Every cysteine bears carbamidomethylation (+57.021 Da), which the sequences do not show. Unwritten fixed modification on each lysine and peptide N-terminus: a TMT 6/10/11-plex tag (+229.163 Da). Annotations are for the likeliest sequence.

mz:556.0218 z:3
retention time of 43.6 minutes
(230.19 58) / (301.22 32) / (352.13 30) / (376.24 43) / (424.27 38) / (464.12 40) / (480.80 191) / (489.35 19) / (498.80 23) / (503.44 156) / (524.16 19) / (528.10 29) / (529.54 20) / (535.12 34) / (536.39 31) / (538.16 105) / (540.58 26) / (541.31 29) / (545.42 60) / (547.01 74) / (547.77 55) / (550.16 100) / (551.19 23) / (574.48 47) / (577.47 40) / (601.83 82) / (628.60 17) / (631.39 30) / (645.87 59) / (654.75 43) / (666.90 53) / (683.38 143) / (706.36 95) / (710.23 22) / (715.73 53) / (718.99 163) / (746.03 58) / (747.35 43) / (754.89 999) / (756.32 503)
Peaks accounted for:
b1	301.22
y1	376.24
b2	464.12
y4++	480.80
y5++	545.42
parent-H2O+++	550.16
b3	577.47
y6++	601.83
b7++	645.87
y7++	683.38
b4	706.36
Leading candidate: AYIEINKK (secure)
Theoretical neutral mass: 1665.0434 Da
Precursor mass error: +0.1 ppm
Share of listed intensity explained: 24%
Cleavages seen: 5 of 7
Measured neutral mass: 1665.044 Da

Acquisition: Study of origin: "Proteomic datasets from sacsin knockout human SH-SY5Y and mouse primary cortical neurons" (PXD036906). In terms of species, the sample is from Mus musculus. Enzyme used for proteolysis: trypsin. These are CID spectra. Low-resolution MS/MS; allow 0.5 m/z on fragment masses.